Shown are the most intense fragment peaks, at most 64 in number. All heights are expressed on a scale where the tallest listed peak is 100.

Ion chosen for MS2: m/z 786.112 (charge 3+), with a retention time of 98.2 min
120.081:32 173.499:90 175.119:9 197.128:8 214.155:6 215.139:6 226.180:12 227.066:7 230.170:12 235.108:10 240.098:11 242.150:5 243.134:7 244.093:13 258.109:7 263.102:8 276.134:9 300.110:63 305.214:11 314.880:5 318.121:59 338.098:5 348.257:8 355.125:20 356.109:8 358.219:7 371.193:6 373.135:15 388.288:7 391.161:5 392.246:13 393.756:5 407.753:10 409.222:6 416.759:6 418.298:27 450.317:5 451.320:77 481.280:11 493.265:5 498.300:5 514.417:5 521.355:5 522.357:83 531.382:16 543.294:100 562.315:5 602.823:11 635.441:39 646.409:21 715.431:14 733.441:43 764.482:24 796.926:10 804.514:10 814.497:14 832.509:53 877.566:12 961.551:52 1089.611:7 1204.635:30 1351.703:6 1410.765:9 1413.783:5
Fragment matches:
mz,ion
451.320,y1
522.357,y2
635.441,y3
764.482,y4
877.566,y5
418.298,b1
531.382,b2
646.409,b3
733.441,b4
832.509,b5
961.551,b6
1089.611,b7
1204.635,b8
1351.703,b9
715.431,b4-18
814.497,b5-18
804.514,a5
214.155,internal QL-28
215.139,internal LE-28
235.108,internal DF-28
240.098,internal EQ-18
242.150,internal QL
243.134,internal LE
244.093,internal QD
258.109,internal EQ
263.102,internal DF
276.134,internal FQ
355.125,internal EQD-18
371.193,internal QLE
373.135,internal EQD
391.161,internal QDF
120.081,F immonium
305.214,intact tag
Best match: (+304.21)-LLDSVEQDFQLEIAK(+304.21)
ID confidence: 99%
Modifications: a TMTpro tag on the N-terminus and a TMTpro tag on K15; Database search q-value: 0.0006; Measured neutral mass: 2355.314 Da

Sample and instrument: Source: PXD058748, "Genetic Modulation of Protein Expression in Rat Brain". Sample organism: Rattus norvegicus. Recorded for this sample: material: whole brain. The proteins had been digested by trypsin. For these measurements the instrument was Orbitrap Fusion and fragmentation was done by HCD.